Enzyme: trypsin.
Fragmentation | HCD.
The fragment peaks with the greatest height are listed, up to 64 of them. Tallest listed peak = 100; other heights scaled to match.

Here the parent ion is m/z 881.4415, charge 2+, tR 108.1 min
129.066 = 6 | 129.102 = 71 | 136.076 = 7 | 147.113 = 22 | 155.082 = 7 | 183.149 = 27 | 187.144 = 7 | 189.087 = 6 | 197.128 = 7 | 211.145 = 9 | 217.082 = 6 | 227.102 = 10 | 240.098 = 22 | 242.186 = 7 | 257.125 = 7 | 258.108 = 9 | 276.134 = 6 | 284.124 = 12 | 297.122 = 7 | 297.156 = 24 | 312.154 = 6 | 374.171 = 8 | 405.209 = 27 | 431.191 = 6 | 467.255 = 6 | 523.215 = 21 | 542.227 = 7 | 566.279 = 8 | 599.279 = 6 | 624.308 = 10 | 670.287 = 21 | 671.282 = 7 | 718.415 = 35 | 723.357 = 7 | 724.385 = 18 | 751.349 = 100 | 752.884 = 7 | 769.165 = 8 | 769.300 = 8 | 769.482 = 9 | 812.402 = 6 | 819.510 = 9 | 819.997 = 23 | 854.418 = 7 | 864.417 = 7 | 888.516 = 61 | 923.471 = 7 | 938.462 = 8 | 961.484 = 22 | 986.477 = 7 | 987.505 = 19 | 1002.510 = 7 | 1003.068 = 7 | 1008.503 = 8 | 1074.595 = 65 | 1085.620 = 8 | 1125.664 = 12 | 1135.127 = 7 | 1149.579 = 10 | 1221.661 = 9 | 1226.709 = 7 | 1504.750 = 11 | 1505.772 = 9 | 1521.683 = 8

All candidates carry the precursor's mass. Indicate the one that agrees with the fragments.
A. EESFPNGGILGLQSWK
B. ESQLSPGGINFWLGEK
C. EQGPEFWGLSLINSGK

EQGPEFWGLSLINSGK, labeled C.

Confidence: 99%
Fragment assignments: 129.102 [y1-H2O] | 1074.595 [y10] | 888.516 [y9] | 718.415 [y7] | 405.209 [y4] | 147.113 [y1] | 240.098 [b2-H2O] | 523.215 [b5-H2O] | 670.287 [b6-H2O] | 724.385 [y13^2] | 284.124 [GPE internal] | 1221.661 [y11] | 258.108 [b2] | 374.171 [PEF internal] | 752.884 [y14^2] | 297.122 [b3-H2O] | 431.191 [GPEF internal]